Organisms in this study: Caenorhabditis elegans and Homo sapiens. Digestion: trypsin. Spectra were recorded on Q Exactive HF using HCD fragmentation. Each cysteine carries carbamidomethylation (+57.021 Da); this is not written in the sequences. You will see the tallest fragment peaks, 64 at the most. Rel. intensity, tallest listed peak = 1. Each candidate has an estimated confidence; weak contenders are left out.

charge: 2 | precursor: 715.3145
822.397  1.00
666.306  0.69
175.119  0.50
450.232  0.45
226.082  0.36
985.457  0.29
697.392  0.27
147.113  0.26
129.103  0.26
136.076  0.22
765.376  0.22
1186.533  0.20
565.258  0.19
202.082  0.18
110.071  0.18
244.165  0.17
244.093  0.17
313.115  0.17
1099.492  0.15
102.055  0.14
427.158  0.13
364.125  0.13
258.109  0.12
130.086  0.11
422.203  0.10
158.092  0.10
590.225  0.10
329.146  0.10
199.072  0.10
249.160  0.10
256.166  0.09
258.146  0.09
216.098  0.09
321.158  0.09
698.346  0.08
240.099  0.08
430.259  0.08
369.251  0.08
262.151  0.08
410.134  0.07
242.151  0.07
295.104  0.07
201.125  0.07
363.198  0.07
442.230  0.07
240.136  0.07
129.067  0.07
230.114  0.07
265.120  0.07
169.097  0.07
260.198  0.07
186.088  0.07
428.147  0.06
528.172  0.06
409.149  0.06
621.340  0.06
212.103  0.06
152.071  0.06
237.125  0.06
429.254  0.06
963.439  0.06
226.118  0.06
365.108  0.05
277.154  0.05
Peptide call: ENSNYGVTDSTSR
Chance of being right: 0.99
Could also be: none close
Mods: none
Calculated mass: 1428.6117 Da
Error: +1.9 ppm
Bond coverage: 10 of 12
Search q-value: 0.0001
Protein match: Protein containing ALS2cr12 (ALS2CR12) signature (pals-33, O01622)
Location: 21-33
Species: Caenorhabditis elegans
Measured neutral mass: 1428.614 Da
Residues whose order the peaks leave open: E1-N2, S3-N4
Fragment assignments: 175.119 = y1, 262.151 = y2, 363.198 = y3, 450.232 = y4, 565.258 = y5, 666.306 = y6, 765.376 = y7, 822.397 = y8, 985.457 = y9, 1186.533 = y11, 244.093 = b2, 158.092 = y1-NH3, 226.082 = b2-H2O, 313.115 = b3-H2O, 427.158 = b4-H2O, 590.225 = b5-H2O, 102.055 = a1, 216.098 = a2, 201.125 = int(VT), 202.082 = int(NS), 240.136 = int(GVT-H2O), 258.146 = int(GVT), 136.076 = Y immonium